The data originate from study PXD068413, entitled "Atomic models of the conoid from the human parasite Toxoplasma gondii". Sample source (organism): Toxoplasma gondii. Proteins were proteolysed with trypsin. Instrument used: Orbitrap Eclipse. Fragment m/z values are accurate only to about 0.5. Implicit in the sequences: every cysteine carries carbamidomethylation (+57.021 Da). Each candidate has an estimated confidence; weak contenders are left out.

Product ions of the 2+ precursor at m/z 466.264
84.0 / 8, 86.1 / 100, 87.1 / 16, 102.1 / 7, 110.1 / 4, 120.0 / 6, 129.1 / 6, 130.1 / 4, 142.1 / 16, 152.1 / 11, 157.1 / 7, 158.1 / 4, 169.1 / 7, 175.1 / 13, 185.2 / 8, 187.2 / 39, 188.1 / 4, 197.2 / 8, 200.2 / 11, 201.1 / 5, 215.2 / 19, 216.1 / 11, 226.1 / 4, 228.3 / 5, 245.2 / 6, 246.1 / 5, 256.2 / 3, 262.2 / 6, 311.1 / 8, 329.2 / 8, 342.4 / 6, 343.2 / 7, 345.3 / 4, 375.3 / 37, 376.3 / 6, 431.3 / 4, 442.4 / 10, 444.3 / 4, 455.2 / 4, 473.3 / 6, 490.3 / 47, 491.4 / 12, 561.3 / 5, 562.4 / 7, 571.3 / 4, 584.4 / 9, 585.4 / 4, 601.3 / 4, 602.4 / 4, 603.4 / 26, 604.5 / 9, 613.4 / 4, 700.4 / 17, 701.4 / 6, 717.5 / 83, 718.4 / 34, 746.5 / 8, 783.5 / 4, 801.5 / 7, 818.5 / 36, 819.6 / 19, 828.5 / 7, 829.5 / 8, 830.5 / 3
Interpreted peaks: 175.1 -> y1; 262.2 -> y2; 375.3 -> y3; 490.3 -> y4; 603.4 -> y5; 717.5 -> y6; 818.5 -> y7; 215.2 -> b2; 329.2 -> b3; 442.4 -> b4; 157.1 -> y1-18; 245.2 -> y2-17; 473.3 -> y4-17; 700.4 -> y6-17; 801.5 -> y7-17; 197.2 -> b2-18; 311.1 -> b3-18; 187.2 -> a2; 376.3 -> y3 13C; 491.4 -> y4 13C; 604.5 -> y5 13C; 701.4 -> y6-17 13C; 718.4 -> y6 13C; 819.6 -> y7 13C
ID: LTNIDLSR
Certainty: 0.99
Modified residues: none
Elemental formula: C39H70N12O14
Theoretical neutral mass: 930.5134 Da
Intensity explained: 58%
Species: Toxoplasma gondii
Observed mass: 930.513 Da
Order not shown by the fragments: none